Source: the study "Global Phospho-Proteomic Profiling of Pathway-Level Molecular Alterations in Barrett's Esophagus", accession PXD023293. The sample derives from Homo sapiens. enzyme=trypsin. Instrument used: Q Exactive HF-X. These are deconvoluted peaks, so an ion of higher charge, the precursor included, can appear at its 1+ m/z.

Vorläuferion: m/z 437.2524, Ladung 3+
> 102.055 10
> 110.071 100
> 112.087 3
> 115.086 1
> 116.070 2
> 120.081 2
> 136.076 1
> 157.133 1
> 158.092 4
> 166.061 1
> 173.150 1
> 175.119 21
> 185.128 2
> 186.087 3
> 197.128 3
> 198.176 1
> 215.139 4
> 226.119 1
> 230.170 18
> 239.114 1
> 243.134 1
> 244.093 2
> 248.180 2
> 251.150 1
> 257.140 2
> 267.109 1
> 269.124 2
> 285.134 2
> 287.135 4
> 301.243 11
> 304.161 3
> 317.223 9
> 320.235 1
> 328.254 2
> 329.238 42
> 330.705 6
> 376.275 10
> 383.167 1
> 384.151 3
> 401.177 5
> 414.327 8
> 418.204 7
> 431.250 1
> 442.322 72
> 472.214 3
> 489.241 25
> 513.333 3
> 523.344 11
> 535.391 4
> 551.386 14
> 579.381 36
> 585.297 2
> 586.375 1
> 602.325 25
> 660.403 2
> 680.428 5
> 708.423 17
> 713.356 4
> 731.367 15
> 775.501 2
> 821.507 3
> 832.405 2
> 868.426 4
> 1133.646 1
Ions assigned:
- 110.071: Imm-H
- 442.322: b2
- 329.238: b1
- 579.381: b3
- 489.241: y4
- 602.325: y5
- 175.119: y1
- 230.170: cleaved tag
- 708.423: b4
- 731.367: y6
- 551.386: a3
- 301.243: a1
- 102.055: Imm-E
- 414.327: a2
- 418.204: y3
- 401.177: y3-NH3
- 680.428: a4
- 713.356: y6-H2O
- 158.092: y1-NH3
- 287.135: y2-NH3
- 868.426: y7
- 215.139: EL-CO internal
- 472.214: y4-NH3
- 304.161: y2
- 112.087: Imm-R-NH3
- 186.087: AN internal
- 821.507: b5
- 244.093: NE internal
- 185.128: LA internal
- 585.297: y5-NH3
- 267.109: HE internal
- 431.250: p-H2O+++
- 157.133: LA-CO internal
- 251.150: IH internal
- 239.114: HE-CO internal
- 243.134: EL internal
Peptide matches:
1) [TMT6plex]-VIHELANER (0.99)
Modifications: a TMT 6/10/11-plex tag on the N-terminus | Monoisotopic mass: 1308.7353 Da | Error: +0.1 ppm | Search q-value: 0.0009 | Measured neutral mass: 1308.735 Da